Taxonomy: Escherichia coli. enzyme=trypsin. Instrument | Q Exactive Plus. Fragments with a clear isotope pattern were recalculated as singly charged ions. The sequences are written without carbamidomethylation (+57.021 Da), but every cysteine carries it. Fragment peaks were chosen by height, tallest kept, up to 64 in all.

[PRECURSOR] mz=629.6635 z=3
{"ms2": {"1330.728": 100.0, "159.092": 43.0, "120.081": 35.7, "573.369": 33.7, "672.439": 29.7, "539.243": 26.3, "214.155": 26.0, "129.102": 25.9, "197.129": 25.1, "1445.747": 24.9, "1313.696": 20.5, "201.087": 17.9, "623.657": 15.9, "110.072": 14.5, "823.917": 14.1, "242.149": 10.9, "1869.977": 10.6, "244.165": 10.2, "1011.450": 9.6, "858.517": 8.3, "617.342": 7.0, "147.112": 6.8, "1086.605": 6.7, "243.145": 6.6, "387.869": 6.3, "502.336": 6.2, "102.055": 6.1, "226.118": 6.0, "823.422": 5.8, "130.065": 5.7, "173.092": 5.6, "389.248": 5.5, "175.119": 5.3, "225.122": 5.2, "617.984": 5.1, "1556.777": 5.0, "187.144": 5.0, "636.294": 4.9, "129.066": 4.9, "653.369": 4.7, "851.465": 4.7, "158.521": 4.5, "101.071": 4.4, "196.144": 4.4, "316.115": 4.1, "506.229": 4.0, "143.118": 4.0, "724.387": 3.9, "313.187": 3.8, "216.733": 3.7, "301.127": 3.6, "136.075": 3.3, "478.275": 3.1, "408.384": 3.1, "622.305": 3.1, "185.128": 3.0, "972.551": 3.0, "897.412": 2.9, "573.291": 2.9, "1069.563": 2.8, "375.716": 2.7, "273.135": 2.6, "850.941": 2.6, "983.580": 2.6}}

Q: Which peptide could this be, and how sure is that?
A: QLAEDPFNNWVALNKK - 0.99

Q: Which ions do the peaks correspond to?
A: 101.071 [a1] | 102.055 [imm. E] | 120.081 [imm. F] | 129.102 [y1-H2O] | 147.112 [y1] | 159.092 [imm. W] | 173.092 [int AE-CO] | 185.128 [int LA] | 201.087 [int AE] | 214.155 [a2] | 225.122 [b2-NH3] | 242.149 [b2] | 243.145 [int NK] | 273.135 [int NW-CO] | 301.127 [int NW] | 313.187 [b3] | 316.115 [int AED] | 389.248 [y3] | 478.275 [y8-NH3++] | 502.336 [y4] | 539.243 [b5-H2O] | 573.369 [y5] | 617.342 [y10++] | 623.657 [prec-H2O+++] | 636.294 [b6-H2O] | 672.439 [y6] | 823.422 [y14++] | 858.517 [y7] | 897.412 [b8-H2O] | 972.551 [y8] | 1011.450 [b9-H2O] | 1069.563 [y9-NH3] | 1086.605 [y9] | 1313.696 [y11-NH3] | 1330.728 [y11] | 1445.747 [y12] | 1556.777 [y13-H2O]

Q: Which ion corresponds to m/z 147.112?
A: The ion y1 accounts for m/z 147.112: the last residue (K), charge 1+.